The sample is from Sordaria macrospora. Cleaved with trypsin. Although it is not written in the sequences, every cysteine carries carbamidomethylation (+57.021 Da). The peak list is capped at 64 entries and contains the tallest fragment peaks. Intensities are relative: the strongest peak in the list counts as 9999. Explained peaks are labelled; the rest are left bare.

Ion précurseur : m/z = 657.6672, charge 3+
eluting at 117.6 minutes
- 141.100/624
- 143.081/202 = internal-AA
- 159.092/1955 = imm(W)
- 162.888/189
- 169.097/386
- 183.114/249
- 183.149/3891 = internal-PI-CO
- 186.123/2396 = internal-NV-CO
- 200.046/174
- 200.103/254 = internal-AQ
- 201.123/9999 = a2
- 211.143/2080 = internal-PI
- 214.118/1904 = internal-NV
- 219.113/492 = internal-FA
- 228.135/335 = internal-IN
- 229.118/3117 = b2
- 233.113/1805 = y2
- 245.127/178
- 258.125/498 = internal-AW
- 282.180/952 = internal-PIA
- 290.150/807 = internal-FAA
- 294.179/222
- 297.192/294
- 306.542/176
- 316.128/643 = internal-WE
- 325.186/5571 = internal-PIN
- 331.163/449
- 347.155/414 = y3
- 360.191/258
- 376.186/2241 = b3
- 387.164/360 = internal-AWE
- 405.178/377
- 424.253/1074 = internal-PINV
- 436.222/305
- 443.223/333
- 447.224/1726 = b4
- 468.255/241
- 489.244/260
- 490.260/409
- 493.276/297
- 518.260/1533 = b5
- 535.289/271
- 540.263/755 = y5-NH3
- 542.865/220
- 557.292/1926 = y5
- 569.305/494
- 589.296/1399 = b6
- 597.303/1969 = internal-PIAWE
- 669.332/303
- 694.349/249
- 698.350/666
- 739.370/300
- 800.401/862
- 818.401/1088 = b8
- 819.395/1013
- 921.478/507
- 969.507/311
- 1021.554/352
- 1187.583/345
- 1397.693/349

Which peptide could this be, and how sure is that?
DIFAAAQTPIAWEPINVD [0.99]